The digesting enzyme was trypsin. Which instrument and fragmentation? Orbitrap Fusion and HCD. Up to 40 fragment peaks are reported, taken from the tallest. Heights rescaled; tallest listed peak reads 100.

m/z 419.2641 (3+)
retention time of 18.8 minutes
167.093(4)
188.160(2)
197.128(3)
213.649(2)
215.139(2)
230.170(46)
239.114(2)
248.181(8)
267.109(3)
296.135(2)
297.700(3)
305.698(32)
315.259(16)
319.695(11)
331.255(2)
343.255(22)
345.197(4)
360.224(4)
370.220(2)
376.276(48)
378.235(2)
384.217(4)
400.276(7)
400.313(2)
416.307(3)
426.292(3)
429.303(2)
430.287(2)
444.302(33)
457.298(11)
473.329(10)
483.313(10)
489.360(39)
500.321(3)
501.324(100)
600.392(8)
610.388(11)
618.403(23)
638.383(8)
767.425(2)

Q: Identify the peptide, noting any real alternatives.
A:
1. (+229.16)-ITGHELK(+229.16) - 99%

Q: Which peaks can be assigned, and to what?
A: b3 501.324, y1 376.276, whole tag 230.170, y2 489.360, b2 444.302, y3 618.403, b1 343.255, a1 315.259, b4++ 319.695, a4 610.388, a3 473.329, b3-H2O 483.313, y3-H2O 600.392, b4 638.383, b5++ 384.217, b2-H2O 426.292, a2 416.307, int HE 267.109, y4++ 378.235, int TGH 296.135, int HE-CO 239.114, b5 767.425

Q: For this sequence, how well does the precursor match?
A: The deviation from the calculated m/z of 419.2640 is +0.2 ppm.

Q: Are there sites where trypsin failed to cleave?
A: It has none.